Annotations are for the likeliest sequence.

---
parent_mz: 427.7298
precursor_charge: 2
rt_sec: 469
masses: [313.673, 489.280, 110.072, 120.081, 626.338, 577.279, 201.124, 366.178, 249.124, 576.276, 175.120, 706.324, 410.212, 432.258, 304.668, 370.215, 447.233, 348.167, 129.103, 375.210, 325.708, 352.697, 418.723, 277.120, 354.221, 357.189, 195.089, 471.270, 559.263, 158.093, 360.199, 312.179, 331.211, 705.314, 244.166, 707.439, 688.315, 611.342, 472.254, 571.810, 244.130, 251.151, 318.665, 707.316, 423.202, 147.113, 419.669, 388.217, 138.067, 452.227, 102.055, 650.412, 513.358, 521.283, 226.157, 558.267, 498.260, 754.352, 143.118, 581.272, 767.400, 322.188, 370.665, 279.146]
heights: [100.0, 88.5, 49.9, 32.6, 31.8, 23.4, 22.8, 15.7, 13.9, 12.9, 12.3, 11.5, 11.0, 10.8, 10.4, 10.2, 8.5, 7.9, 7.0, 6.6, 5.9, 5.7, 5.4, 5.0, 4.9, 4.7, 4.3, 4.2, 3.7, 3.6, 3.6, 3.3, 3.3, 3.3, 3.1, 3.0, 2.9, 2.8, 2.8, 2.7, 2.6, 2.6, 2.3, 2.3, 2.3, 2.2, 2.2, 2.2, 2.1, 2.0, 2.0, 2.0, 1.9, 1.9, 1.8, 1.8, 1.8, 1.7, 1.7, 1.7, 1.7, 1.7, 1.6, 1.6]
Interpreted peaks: 175.12 (y1), 331.21 (y3), 432.26 (y4), 489.28 (y5), 626.34 (y6), 313.67 (y6++), 370.22 (y7++), 366.18 (b3), 423.20 (b4), 581.27 (b6), 158.09 (y1-NH3), 471.27 (y5-H2O), 472.25 (y5-NH3), 304.67 (y6-H2O++), 348.17 (b3-H2O), 201.12 (a2), 418.72 (prec-H2O++), 195.09 (int. HG), 251.15 (int. LH), 110.07 (imm. H)
Ranked matches:
1) DLHGTGVR | high
PTMs: none
Precursor mass error: +5.2 ppm
Share of listed intensity explained: 64%
Bonds covered: 7 of 7
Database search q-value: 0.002
Organism: Nitratidesulfovibrio vulgaris
Observed mass: 853.445 Da
Residues the ladder does not order: none

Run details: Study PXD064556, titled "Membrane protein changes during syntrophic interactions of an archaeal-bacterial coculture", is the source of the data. Species listed for the study: Nitratidesulfovibrio vulgaris str. Hildenborough and Methanococcus maripaludis S2. Conditions of this sample: material: whole cells; medium: CCMA medium, anaerobic, 37 °C; time: stationary phase. Protease for the digest: trypsin. Recorded with HCD fragmentation (instrument: Orbitrap Exploris 480).